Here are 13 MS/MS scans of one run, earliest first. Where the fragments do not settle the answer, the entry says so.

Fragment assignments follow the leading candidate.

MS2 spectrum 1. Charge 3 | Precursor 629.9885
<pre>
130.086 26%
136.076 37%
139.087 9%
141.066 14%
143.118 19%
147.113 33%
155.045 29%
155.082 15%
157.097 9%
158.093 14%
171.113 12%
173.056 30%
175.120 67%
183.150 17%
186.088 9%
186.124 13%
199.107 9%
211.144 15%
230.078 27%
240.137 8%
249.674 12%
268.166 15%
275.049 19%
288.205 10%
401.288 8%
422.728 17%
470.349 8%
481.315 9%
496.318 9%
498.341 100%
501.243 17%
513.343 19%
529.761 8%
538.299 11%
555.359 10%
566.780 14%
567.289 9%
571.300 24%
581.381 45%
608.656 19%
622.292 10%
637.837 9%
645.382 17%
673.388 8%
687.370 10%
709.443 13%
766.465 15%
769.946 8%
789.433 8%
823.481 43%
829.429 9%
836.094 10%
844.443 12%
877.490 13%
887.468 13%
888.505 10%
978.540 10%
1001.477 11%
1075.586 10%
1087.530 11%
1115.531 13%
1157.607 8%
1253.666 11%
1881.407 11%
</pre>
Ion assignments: y1 at 175.120 | y2 at 288.205 | y3 at 401.288 | y4 at 498.341 | y4^2 at 249.674 | y5 at 645.382 | y8 at 887.468 | b2 at 173.056 | b3 at 230.078 | b6 at 571.300 | b10 at 1001.477 | b10^2 at 501.243 | b11^2 at 529.761 | b12 at 1115.531 | b13^2 at 622.292 | y1-NH3 at 158.093 | y4-NH3 at 481.315 | y5-CH4SO at 581.381 | y6-CH4SO at 709.443 | y7-CH4SO at 766.465 | y8-CH4SO at 823.481 | y12-CH4SO at 1253.666 | b2-H2O at 155.045 | a12 at 1087.530 | precursor-CH4SO^3 at 608.656
Peptide call: [Formyl]-SGGGKRPGFEGGQM[Oxidation]PLIR - 90%
Elemental formula: C80H130N26O25S
Precursor error: +0.8 ppm
Taxon: Nitrospira moscoviensis
Residues whose order the peaks leave open: S1-G2, G4-R6, P7-E10

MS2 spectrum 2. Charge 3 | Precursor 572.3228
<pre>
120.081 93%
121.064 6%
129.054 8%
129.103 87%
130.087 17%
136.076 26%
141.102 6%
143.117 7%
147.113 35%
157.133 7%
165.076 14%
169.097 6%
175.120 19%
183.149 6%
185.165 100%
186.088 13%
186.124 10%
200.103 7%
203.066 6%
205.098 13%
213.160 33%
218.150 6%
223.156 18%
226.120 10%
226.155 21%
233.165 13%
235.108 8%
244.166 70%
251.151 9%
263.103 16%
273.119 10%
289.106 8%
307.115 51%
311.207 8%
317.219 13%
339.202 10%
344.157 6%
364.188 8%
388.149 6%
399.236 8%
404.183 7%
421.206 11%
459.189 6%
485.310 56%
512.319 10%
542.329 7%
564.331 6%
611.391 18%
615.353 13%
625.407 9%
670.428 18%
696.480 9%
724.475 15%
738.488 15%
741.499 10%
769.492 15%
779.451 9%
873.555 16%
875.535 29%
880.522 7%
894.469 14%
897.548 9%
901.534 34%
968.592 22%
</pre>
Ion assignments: y1 at 147.113 | y3 at 317.219 | y5 at 485.310 | y6 at 670.428 | y7 at 769.492 | y8 at 897.548 | y9 at 968.592 | b2 at 213.160 | y1-H2O at 129.103 | y1-NH3 at 130.087 | y8-NH3 at 880.522 | a2 at 185.165 | internal-PAG at 226.120 | internal-SGQ at 273.119 | internal-PAGL at 339.202 | internal-SGQA at 344.157 | internal-DSGQ at 388.149 | immonium F at 120.081
Peptide call: VLFDSGQAQVK[Carbamidomethyl]PAGLK - 75%

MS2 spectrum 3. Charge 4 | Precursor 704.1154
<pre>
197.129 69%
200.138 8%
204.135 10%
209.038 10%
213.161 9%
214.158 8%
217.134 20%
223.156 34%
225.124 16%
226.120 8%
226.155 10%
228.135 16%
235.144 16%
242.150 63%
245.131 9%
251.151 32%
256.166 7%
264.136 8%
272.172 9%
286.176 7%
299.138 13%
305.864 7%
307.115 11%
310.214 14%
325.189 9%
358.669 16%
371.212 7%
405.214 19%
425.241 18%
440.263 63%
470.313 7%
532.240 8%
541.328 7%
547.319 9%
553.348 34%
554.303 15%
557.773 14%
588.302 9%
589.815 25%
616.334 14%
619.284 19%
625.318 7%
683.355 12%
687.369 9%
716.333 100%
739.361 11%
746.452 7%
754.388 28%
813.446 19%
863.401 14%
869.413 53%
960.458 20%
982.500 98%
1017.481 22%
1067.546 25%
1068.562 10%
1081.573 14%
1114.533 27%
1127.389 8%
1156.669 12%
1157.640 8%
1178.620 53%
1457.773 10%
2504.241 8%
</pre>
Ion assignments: y5 at 619.284 | y6 at 716.333 | y6^2 at 358.669 | y7 at 863.401 | y8 at 960.458 | y9 at 1017.481 | y10 at 1114.533 | y10^2 at 557.773 | b2 at 242.150 | b3 at 405.214 | b2-NH3 at 225.124 | a2 at 214.158 | internal-PAG at 226.120 | internal-PSN at 299.138
Peptide call: IQYVKPAGRDVLKDDPGPFPSNNER via the M+1 peak - 90%
Elemental formula: C124H194N36O39
Taxon: Nitrospira moscoviensis
Residues whose order the peaks leave open: I1-Q2, V4-D15, S21-R25

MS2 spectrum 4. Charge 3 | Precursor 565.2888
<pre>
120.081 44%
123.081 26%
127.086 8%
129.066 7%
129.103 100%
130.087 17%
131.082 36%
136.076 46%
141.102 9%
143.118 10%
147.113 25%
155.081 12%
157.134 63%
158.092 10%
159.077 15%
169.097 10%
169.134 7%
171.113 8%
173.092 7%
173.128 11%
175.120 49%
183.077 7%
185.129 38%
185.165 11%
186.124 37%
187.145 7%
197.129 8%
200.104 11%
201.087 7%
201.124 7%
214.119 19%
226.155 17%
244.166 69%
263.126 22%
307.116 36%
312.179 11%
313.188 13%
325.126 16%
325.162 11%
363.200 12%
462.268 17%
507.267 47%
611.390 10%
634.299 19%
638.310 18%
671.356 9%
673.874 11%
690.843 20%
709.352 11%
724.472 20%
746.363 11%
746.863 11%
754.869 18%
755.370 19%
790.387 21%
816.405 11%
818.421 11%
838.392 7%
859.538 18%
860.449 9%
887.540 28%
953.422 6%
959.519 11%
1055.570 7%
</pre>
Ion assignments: y1 at 175.120 | y5 at 507.267 | y6 at 638.310 | y7 at 709.352 | y8 at 838.392 | y9 at 953.422 | y12^2 at 634.299 | y13^2 at 690.843 | y14^2 at 754.869 | y15^2 at 790.387 | b2 at 185.129 | b3 at 313.188 | y1-NH3 at 158.092 | y14-NH3^2 at 746.363 | a2 at 157.134 | immonium F at 120.081 | y14-NH3^2 iso1 at 746.863 | y14^2 iso1 at 755.370
Peptide call: LAQLGRTDEAMGGFAR via the M+1 peak - 99%
Elemental formula: C71H117N23O23S
Taxon: Nitrospira moscoviensis
Residues whose order the peaks leave open: G5-T7, G12-A15

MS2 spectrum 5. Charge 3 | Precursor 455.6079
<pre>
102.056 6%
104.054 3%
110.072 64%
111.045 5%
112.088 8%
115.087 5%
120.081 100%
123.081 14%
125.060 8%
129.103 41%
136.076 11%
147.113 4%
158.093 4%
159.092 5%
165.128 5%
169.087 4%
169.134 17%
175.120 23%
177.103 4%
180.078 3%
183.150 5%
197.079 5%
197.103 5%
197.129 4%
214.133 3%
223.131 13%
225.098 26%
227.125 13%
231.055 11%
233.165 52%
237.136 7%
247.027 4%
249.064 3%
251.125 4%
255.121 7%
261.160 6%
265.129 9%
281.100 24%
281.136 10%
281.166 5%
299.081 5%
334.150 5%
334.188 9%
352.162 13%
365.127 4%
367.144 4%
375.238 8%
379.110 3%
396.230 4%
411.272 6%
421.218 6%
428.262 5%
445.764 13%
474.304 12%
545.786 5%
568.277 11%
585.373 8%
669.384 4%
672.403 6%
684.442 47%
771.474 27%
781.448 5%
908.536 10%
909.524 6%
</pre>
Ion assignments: y3 at 375.238 | y4 at 474.304 | y6 at 684.442 | y7 at 771.474 | y8 at 908.536 | b2 at 261.160 | y8-H2O^2 at 445.764 | a2 at 233.165 | internal-PV-CO at 169.134 | internal-HS-CO at 197.103 | internal-PV at 197.129 | internal-HS at 225.098 | internal-VH at 237.136 | internal-PVH at 334.188 | internal-PVHS at 421.218 | immonium H at 110.072 | immonium R-NH3 at 112.088 | immonium F at 120.081
Peptide call: IFPVHSPIVTRV - 99%
Elemental formula: C65H105N17O15
Precursor error: +3.1 ppm
Taxon: Nitrospira moscoviensis
Residues whose order the peaks leave open: I1-F2, P3-V4, P7-I8, T10-V12

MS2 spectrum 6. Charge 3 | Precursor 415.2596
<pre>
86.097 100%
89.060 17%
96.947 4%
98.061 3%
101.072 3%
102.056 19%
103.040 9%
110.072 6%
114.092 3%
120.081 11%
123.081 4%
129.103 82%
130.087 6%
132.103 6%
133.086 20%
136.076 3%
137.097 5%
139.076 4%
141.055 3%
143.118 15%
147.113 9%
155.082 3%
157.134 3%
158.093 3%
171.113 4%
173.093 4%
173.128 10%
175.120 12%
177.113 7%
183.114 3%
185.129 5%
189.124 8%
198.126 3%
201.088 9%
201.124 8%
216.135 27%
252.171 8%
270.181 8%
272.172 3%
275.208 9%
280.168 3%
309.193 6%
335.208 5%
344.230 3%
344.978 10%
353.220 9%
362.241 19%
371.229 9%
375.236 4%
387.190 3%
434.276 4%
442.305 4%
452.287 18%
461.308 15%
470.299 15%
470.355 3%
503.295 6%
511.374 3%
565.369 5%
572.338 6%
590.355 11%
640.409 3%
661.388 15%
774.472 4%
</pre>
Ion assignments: y1 at 147.113 | y2 at 275.208 | y3 at 362.241 | y4 at 461.308 | y5 at 590.355 | y6 at 661.388 | y7 at 774.472 | b2 at 270.181 | b3 at 371.229 | b4 at 470.299 | y1-H2O at 129.103 | y1-NH3 at 130.087 | y3-H2O at 344.230 | y5-H2O at 572.338 | b2-H2O at 252.171 | b3-H2O at 353.220 | b3-H2O^2 at 177.113 | b4-H2O at 452.287 | b5-H2O at 565.369 | a1 at 114.092 | a4 at 442.305 | internal-IA-CO at 157.134 | internal-AE-CO at 173.093 | internal-TV-CO at 173.128 | internal-TV-H2O at 183.114 | internal-IA at 185.129 | internal-SK-H2O at 198.126 | internal-AE at 201.088 | internal-TV at 201.124 | internal-SK at 216.135 | internal-AEVS at 387.190 | immonium L/I at 86.097 | immonium E at 102.056
Peptide call: [Formyl]-IKTVIAEVSKK - 90%
Elemental formula: C56H102N14O17
Precursor error: +1.8 ppm
Taxon: Nitrospira moscoviensis
Residues whose order the peaks leave open: I1-K2

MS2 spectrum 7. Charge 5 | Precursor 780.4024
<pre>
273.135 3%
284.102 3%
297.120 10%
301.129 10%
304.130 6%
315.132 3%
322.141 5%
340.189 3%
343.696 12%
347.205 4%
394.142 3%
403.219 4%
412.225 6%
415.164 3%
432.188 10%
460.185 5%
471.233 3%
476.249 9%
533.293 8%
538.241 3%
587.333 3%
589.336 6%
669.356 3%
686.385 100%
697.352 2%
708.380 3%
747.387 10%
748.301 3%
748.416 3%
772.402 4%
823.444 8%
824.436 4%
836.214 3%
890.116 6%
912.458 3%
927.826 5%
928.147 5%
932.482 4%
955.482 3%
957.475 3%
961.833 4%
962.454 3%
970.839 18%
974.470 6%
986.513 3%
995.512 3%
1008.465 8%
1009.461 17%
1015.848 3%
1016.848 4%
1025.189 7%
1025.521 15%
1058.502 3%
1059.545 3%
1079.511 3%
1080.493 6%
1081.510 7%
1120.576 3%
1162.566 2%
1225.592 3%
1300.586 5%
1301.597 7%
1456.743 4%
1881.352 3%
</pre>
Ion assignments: y3 at 347.205 | y4 at 476.249 | y5 at 589.336 | y6 at 686.385 | y6^2 at 343.696 | y7 at 823.444 | y7^2 at 412.225 | y8 at 986.513 | b3 at 322.141 | b9 at 957.475 | b19^2 at 1120.576 | b19^3 at 747.387 | b24^3 at 890.116 | b25^3 at 927.826 | b26^3 at 970.839 | b27^3 at 1025.189 | y6-NH3 at 669.356 | y7-H2O^2 at 403.219 | b3-H2O at 304.130 | b16-NH3^2 at 932.482 | internal-YH-CO at 273.135 | internal-YH at 301.129 | internal-DQA at 315.132 | internal-PIE at 340.189 | b27^3 iso1 at 1025.521
Peptide call: AYSVPGRPENTRLPRWPFDQATAGLEYHPIETAR via the M+2 peak - 85%
Elemental formula: C175H263N51O51
Taxon: Nitrospira moscoviensis
Residues whose order the peaks leave open: A1-S3, V4-E9, N10-D19, Q20-G24, T32-R34

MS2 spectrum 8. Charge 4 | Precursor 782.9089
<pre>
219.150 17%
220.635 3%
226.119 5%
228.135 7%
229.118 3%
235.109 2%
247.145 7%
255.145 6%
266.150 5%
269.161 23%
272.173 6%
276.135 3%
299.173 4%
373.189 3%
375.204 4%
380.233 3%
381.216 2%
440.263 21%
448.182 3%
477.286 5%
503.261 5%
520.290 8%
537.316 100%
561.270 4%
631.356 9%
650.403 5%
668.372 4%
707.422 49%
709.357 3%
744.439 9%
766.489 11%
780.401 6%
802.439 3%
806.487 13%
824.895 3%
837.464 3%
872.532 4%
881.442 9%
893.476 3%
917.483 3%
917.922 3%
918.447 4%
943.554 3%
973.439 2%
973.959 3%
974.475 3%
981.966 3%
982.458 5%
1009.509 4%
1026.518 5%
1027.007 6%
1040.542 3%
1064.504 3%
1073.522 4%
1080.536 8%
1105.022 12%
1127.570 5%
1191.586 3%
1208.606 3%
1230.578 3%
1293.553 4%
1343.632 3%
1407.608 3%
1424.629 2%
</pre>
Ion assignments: y2 at 272.173 | y4 at 440.263 | y4^2 at 220.635 | y5 at 537.316 | y5^2 at 269.161 | y6 at 650.403 | y7 at 707.422 | y8 at 806.487 | b2 at 247.145 | b3 at 375.204 | b5 at 561.270 | b9 at 1064.504 | b11 at 1293.553 | b12 at 1407.608 | b14^2 at 824.895 | b15^2 at 881.442 | b19^2 at 1105.022 | y2-NH3 at 255.145 | y5-NH3 at 520.290 | a2 at 219.150 | internal-DL at 229.118 | internal-PPA at 266.150 | internal-FQ at 276.135 | internal-LGQ at 299.173 | internal-GQFD at 448.182
Peptide call: VFQGEREM[Oxidation]ANDNKLLGQFDLVGIPPAPR via the M+1 peak - 98%
Elemental formula: C138H219N39O42S
Taxon: Nitrospira moscoviensis
Residues whose order the peaks leave open: V1-F2, G4-E5, R6-A9, N10-D11, K13-L14, G16-D19, P25-A26, P27-R28

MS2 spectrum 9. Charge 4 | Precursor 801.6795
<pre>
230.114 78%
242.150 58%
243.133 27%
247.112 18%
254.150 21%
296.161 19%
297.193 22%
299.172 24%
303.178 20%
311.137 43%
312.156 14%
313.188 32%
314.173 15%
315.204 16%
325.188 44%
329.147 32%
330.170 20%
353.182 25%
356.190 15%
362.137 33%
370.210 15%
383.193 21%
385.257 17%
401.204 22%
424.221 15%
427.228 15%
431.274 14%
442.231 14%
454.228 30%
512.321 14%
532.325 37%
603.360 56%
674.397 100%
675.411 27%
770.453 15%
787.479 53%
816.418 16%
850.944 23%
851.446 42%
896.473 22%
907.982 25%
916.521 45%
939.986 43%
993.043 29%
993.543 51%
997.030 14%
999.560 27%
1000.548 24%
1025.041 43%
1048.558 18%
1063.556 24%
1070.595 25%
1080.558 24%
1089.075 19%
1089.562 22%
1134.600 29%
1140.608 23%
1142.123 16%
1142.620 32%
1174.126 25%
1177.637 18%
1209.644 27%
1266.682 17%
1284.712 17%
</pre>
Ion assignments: y2 at 303.178 | y3 at 431.274 | y4 at 532.325 | y5 at 603.360 | y6 at 674.397 | y7 at 787.479 | y8 at 916.521 | y9 at 1063.556 | y10 at 1134.600 | y16^2 at 896.473 | y17^2 at 939.986 | y19^2 at 1025.041 | y20^2 at 1089.075 | y22^2 at 1174.126 | y23^2 at 1209.644 | b3 at 230.114 | y7-NH3 at 770.453 | y9-CH4SO at 999.560 | y10-CH4SO at 1070.595 | y17-CH4SO^2 at 907.982 | y19-CH4SO^2 at 993.043 | y20-NH3^2 at 1080.558 | y22-CH4SO^2 at 1142.123 | y23-CH4SO^2 at 1177.637 | b4-H2O at 325.188 | b5-H2O at 454.228 | internal-QL at 242.150 | internal-LE at 243.133 | internal-LEA-H2O at 296.161 | internal-GLQ at 299.172 | internal-EAQ-H2O at 311.137 | internal-SLE-H2O at 312.156 | internal-AQL at 313.188 | internal-LEA at 314.173 | internal-EAQ at 329.147 | internal-SLE at 330.170 | internal-QLAG at 370.210 | internal-ASLE at 401.204 | internal-LEAQ at 442.231 | y19-CH4SO^2 iso1 at 993.543 | y22-CH4SO^2 iso1 at 1142.620
Peptide call: AASLEAQLAGLQGISGEKETLAM[Oxidation]ELAATKQR via the M+2 peak - 98%
Elemental formula: C135H233N39O48S
Taxon: Nitrospira moscoviensis
Residues whose order the peaks leave open: A1-S3, L4-L8, G10-L11, G13-I14, G16-L21, Q30-R31

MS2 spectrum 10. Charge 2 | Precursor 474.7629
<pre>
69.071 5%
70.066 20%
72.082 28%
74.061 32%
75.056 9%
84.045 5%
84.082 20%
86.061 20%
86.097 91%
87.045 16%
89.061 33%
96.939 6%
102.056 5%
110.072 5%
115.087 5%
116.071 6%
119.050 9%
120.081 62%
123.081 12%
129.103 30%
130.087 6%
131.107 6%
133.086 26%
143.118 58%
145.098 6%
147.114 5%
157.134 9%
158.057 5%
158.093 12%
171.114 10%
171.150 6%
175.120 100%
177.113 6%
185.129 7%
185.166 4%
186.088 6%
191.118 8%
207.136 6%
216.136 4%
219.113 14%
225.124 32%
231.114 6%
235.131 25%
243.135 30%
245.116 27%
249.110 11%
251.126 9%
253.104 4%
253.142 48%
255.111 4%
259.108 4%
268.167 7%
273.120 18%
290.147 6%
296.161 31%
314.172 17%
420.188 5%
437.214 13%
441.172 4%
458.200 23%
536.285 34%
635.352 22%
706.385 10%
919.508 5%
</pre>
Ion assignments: y1 at 175.120 | y2 at 290.147 | y3 at 437.214 | y4 at 536.285 | y5 at 635.352 | y6 at 706.385 | b2 at 243.135 | b3 at 314.172 | y1-NH3 at 158.093 | y2-NH3 at 273.120 | y3-NH3 at 420.188 | b2-H2O at 225.124 | b3-H2O at 296.161 | internal-AV-CO at 143.118 | internal-AV at 171.114 | immonium V at 72.082 | immonium T at 74.061 | immonium L/I at 86.097 | immonium F at 120.081
Peptide call: [Formyl]-ITAVVFDR - 90%
Elemental formula: C43H69N11O13
Precursor error: +3.8 ppm
Taxon: Nitrospira moscoviensis
Residues whose order the peaks leave open: I1-T2

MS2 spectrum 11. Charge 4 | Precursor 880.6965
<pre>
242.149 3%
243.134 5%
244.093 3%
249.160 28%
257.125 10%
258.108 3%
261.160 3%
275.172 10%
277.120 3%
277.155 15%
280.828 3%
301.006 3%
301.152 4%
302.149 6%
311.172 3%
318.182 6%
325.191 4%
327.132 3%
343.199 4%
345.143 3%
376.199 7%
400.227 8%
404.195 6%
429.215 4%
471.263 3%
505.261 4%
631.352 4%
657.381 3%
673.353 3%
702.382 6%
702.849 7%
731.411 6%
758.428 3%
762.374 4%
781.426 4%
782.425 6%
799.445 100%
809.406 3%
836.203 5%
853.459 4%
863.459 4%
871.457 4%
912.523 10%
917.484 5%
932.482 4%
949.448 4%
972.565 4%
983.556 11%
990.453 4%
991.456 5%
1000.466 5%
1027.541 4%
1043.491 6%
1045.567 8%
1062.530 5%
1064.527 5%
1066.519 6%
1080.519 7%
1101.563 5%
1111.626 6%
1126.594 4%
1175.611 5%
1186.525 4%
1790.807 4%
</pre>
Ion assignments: y5 at 631.352 | y6 at 702.382 | y7 at 799.445 | y7^2 at 400.227 | y8 at 912.523 | y9 at 983.556 | y10 at 1111.626 | y24^3 at 871.457 | b3 at 257.125 | b4 at 404.195 | b16 at 1790.807 | y7-H2O at 781.426 | y7-NH3 at 782.425 | b9-H2O at 990.453 | b9-NH3 at 991.456 | a4 at 376.199 | internal-QI at 242.149 | internal-EN at 244.093 | internal-FI at 261.160 | internal-FE at 277.120 | internal-TQA at 301.152 | internal-GFI at 318.182 | internal-QIT-H2O at 325.191 | internal-ENT-H2O at 327.132 | internal-QIT at 343.199 | internal-ENT at 345.143
Peptide call: AQGFIFENTPEFNHGTFGAQITQALPANTQLR via the M+1 peak - 85%
Elemental formula: C158H236N44O48
Taxon: Nitrospira moscoviensis
Residues whose order the peaks leave open: A1-G3, I5-N8, T9-T16, F17-T22, N28-R32

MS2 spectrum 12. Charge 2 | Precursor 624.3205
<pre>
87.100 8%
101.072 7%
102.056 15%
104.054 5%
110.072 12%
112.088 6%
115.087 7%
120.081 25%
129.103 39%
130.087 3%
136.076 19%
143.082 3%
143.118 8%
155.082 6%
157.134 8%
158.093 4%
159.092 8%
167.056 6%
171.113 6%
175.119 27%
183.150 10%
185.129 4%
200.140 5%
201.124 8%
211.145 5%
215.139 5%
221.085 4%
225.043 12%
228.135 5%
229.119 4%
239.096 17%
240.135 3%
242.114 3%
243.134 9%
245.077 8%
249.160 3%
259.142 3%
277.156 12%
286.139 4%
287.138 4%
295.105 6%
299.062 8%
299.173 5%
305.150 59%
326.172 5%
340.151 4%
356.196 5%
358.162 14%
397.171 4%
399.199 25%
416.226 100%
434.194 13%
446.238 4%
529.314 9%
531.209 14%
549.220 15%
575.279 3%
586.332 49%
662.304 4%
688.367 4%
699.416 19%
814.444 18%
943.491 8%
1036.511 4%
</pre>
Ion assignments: y1 at 175.119 | y4 at 416.226 | y5 at 529.314 | y6 at 586.332 | y7 at 699.416 | y8 at 814.444 | y9 at 943.491 | b2 at 305.150 | b3 at 434.194 | b4 at 549.220 | b5 at 662.304 | y1-NH3 at 158.093 | y4-NH3 at 399.199 | b2-H2O at 287.138 | b4-H2O at 531.209 | a2 at 277.156 | internal-LG-CO at 143.118 | internal-PG at 155.082 | internal-LG at 171.113 | internal-IP-CO at 183.150 | internal-DL-CO at 201.124 | internal-IP at 211.145 | internal-LE-CO at 215.139 | internal-DL at 229.119 | internal-PGS at 242.114 | internal-LE at 243.134 | internal-ED at 245.077 | internal-DLG at 286.139 | internal-LED-H2O at 340.151 | internal-LED at 358.162 | immonium E at 102.056 | immonium R-NH3 at 112.088 | immonium Y at 136.076
Peptide call: [Formyl]-YLEDLGIPGSR - 85%
Elemental formula: C55H86N14O19
Precursor error: +5.7 ppm
Taxon: Nitrospira moscoviensis
Residues whose order the peaks leave open: Y1-L2, P8-S10

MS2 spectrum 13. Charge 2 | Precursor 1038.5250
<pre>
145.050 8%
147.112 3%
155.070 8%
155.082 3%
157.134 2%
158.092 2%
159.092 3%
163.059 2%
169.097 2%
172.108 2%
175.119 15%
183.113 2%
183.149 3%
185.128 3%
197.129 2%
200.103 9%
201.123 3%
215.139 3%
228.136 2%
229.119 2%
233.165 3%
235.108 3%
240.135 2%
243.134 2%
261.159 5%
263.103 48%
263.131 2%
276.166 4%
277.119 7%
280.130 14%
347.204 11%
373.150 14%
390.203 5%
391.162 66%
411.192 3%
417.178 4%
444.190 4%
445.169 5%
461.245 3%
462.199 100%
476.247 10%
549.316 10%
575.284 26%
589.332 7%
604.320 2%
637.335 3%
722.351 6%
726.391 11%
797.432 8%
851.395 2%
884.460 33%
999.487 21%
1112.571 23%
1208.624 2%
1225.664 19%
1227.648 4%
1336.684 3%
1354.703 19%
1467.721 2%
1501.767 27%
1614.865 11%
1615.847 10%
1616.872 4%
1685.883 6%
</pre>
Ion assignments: y1 at 175.119 | y2 at 276.166 | y3 at 347.204 | y4 at 476.247 | y5 at 589.332 | y6 at 726.391 | y7 at 797.432 | y8 at 884.460 | y9 at 999.487 | y10 at 1112.571 | y11 at 1225.664 | y12 at 1354.703 | y13 at 1501.767 | y14 at 1614.865 | y15 at 1685.883 | b2 at 263.103 | b3 at 391.162 | b4 at 462.199 | b5 at 575.284 | b6 at 722.351 | b7 at 851.395 | y1-NH3 at 158.092 | y11-NH3 at 1208.624 | y11-H2O^2 at 604.320 | y12-H2O at 1336.684 | b3-H2O at 373.150 | b4-H2O at 444.190 | b4-NH3 at 445.169 | a2 at 235.108 | internal-AL-CO at 157.134 | internal-AQ-CO at 172.108 | internal-AL at 185.128 | internal-AQ at 200.103 | internal-LD-CO at 201.123 | internal-EL-CO at 215.139 | internal-LD at 229.119 | internal-LF-CO at 233.165 | internal-EL at 243.134 | internal-LF at 261.159 | internal-FE at 277.119 | internal-LFE at 390.203
Peptide call: [Formyl]-YAQALFELLDSAHIEATR - 90%
Elemental formula: C93H142N24O30
Precursor error: +1.5 ppm
Taxon: Nitrospira moscoviensis
Residues whose order the peaks leave open: Y1-A2

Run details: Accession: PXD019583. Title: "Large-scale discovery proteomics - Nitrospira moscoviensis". The origin of the sample is Nitrospira moscoviensis. Conditions of this sample: strain: M-1; genome: NZ_CP011801.1; material: cells; medium: NOB mineral salts medium with nitrite; setting: membrane bioreactor, steady state; extract: membrane protein fraction (DDM solubilised). Enzyme used for proteolysis: trypsin. Note that the instrument was Q Exactive.